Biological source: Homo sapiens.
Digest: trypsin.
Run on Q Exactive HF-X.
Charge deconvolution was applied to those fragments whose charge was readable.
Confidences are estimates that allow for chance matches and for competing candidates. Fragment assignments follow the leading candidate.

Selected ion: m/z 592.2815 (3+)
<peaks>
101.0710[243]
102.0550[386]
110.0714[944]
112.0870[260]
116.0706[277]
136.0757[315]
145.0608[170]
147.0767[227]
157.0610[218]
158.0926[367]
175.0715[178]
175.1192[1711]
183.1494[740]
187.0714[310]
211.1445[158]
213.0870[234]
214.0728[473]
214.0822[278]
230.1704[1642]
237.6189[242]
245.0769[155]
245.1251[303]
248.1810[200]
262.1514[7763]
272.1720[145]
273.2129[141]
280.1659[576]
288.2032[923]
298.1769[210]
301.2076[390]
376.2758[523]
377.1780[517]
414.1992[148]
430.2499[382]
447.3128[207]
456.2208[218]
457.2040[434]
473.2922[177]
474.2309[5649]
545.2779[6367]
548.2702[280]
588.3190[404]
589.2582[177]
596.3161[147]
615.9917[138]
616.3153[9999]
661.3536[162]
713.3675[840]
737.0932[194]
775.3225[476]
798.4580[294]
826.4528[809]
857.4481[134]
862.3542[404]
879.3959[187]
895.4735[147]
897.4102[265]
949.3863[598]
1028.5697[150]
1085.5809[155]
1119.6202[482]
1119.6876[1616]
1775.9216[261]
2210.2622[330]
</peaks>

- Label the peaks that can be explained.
  175.1192 (y(1)), 262.1514 (y(2)), 377.1780 (y(3)), 474.2309 (y(4)), 237.6189 (y(4)++), 589.2582 (y(5)), 775.3225 (y(7)), 862.3542 (y(8)), 949.3863 (y(9)), 301.2076 (b(1)), 430.2499 (b(2)), 545.2779 (b(3)), 616.3153 (b(4)), 713.3675 (b(5)), 826.4528 (b(6)), 158.0926 (y(1)-NH3), 245.1251 (y(2)-NH3), 456.2208 (y(4)-H2O), 457.2040 (y(4)-NH3), 895.4735 (b(7)-H2O), 273.2129 (a(1)), 588.3190 (a(4)), 798.4580 (a(6)), 145.0608 (int. SG), 147.0767 (int. SS-CO), 157.0610 (int. SS-H2O), 175.0715 (int. SS), 183.1494 (int. PL-CO), 187.0714 (int. DA), 211.1445 (int. PL), 213.0870 (int. DP), 245.0769 (int. ED), 280.1659 (int. PLS-H2O), 298.1769 (int. PLS), 102.0550 (imm(E)), 112.0870 (imm(R-NH3)), 230.1704 (whole tag)

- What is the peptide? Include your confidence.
  [TMT6plex]-AEDAPLSSGEDPN[Deamidated]SR, firm

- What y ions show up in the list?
  y1, y2, y3, y4, y5, y7, y8 and y9.

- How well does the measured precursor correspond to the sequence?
  The error is +0.4 ppm relative to the theoretical m/z of 592.2813.

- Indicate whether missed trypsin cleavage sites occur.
  None present.

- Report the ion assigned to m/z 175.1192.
  m/z 175.1192 = y(1); the last residue (R), charge 1+.